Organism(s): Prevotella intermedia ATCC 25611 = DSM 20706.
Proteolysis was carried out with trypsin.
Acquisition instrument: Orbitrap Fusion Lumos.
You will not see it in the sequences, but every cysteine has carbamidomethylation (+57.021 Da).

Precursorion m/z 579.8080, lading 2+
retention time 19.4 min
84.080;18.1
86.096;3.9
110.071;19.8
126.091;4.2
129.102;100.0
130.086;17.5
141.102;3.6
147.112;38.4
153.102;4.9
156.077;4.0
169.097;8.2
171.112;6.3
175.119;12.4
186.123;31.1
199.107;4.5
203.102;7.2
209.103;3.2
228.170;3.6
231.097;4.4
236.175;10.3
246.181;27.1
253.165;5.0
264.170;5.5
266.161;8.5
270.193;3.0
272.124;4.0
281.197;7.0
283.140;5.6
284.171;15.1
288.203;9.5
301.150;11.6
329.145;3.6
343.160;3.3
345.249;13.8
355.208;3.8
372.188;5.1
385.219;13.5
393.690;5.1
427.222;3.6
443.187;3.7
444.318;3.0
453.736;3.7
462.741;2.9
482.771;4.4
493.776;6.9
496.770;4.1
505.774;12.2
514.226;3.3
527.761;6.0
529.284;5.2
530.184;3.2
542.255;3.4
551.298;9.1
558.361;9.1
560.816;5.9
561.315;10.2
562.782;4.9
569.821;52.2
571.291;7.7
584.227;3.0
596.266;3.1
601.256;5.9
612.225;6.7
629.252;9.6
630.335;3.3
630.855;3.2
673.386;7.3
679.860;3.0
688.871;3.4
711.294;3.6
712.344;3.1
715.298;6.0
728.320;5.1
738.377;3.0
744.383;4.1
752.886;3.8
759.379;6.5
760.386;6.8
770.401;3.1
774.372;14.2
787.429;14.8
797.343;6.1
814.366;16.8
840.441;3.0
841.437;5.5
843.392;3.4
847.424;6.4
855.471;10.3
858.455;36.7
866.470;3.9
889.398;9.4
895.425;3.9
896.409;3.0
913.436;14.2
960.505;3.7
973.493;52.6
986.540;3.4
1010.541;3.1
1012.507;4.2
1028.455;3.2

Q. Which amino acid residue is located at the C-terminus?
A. K, that is, lysine.

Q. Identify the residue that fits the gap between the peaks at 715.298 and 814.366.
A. Observed difference: 99.068. Matching residue: valine (V). Residue mass: 99.068.

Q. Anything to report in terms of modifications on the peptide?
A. None.

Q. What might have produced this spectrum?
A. GKDANDNVVVK - 99%

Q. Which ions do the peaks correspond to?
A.
ion	m/z
y1-H2O+	129.102
y9+	973.493
y1+	147.112
b2+	186.123
y2+	246.181
imm. K-NH3	84.080
y1-NH3+	130.086
b8+	814.366
y7+	787.429
b9+	913.436
y3+	345.249
b3+	301.150
y5+	558.361
y10++	551.298
b2-NH3+	169.097
precursor-NH3++	571.291
y6+	673.386
b8-NH3+	797.343
b7+	715.298
b6+	601.256
b3-H2O+	283.140
y8-NH3+	841.437
b4+	372.188
b10+	1012.507
b9-H2O+	895.425
int NDNV	443.187
y2-H2O+	228.170
int DNV	329.145
y7-NH3+	770.401
b9-NH3+	896.409
y4+	444.318
b6-NH3+	584.227

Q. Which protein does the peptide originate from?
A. Serine--tRNA ligase (CUC04_02260, A0A2G9IEY7), residues 119 to 129 (shared; other genes: 11).

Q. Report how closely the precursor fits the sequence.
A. Calculated m/z: 579.8093; error: -2.2 ppm.

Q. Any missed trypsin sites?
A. The number of missed sites is 1: after K2.